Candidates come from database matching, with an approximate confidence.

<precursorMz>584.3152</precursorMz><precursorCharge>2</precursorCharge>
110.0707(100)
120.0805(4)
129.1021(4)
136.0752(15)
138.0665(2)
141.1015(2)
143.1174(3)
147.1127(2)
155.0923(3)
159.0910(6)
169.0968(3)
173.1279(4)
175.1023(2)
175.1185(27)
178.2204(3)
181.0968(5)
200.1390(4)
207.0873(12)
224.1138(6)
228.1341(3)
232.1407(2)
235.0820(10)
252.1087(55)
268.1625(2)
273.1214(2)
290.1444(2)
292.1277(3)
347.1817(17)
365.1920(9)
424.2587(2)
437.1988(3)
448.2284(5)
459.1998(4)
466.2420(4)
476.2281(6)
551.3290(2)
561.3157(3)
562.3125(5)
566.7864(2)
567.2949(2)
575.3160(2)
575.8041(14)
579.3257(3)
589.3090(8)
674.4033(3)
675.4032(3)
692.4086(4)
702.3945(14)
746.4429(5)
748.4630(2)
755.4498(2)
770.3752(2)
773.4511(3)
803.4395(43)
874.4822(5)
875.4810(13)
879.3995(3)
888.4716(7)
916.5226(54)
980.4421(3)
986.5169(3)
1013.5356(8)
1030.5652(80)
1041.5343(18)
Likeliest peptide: HNITLLWDR - near certain, 99%
Mods: none; Chemical formula: C53H82N16O14; Intensity explained: 76%; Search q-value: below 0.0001; Protein match: Mitochondrial disaggregase (CLPB, Q9H078); Residues: 595-603; Protein's organism: Homo sapiens; Measured neutral mass: 1166.616 Da; Stretches of unproven order: none
What each peak is: 175.1185 -> y1 | 290.1444 -> y2 | 476.2281 -> y3 | 589.3090 -> y4 | 702.3945 -> y5 | 803.4395 -> y6 | 916.5226 -> y7 | 1030.5652 -> y8 | 252.1087 -> b2 | 365.1920 -> b3 | 466.2420 -> b4 | 579.3257 -> b5 | 692.4086 -> b6 | 273.1214 -> y2-NH3 | 459.1998 -> y3-NH3 | 1013.5356 -> y8-NH3 | 235.0820 -> b2-NH3 | 347.1817 -> b3-H2O | 448.2284 -> b4-H2O | 561.3157 -> b5-H2O | 674.4033 -> b6-H2O | 224.1138 -> a2 | 551.3290 -> a5 | 575.3160 -> prec-H2O++ | 575.8041 -> prec-NH3++ | 200.1390 -> internal NI-CO | 228.1341 -> internal NI | 110.0707 -> H immonium | 159.0910 -> W immonium

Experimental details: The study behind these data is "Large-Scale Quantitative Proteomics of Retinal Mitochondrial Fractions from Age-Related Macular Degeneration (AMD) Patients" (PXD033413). Sample: Homo sapiens. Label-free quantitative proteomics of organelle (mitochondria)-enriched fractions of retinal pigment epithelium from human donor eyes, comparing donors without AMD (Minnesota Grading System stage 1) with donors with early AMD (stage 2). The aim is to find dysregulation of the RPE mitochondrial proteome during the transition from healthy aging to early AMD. Sample details: material: retinal pigment epithelium, organelle-enriched fraction; clinical group: early AMD (Minnesota Grading System stage 2). Protease used: trypsin. Acquisition was done on Orbitrap Fusion Lumos.